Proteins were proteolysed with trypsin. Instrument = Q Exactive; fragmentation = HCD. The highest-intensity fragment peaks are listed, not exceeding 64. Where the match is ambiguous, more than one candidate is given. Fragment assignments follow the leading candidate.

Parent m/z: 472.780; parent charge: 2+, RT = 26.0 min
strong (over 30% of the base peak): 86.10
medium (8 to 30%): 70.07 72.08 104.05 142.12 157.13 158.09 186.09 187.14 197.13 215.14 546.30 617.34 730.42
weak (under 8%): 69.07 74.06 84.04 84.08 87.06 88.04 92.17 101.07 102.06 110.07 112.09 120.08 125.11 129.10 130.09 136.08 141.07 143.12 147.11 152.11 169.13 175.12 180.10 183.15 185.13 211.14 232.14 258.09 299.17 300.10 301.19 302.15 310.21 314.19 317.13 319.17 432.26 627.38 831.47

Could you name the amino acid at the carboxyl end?
R, that is, arginine.

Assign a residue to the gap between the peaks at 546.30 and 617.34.
With a residue mass of 71.04, alanine (A) matches the gap of 71.04.

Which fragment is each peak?
74.06 (imm T); 86.10 (imm L/I); 87.06 (imm N); 112.09 (imm R-NH3); 157.13 (internal LA-CO); 158.09 (y1-NH3+); 175.12 (y1+); 185.13 (internal LA); 186.09 (internal AN); 187.14 (a2+); 197.13 (b2-H2O+); 215.14 (b2+); 232.14 (y2+); 299.17 (internal LAN); 302.15 (y3-NH3+); 310.21 (b3-H2O+); 319.17 (y3+); 432.26 (y4+); 546.30 (y5+); 617.34 (y6+); 730.42 (y7+); 831.47 (y8+)

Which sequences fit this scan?
1. ITLANLSGR | 99%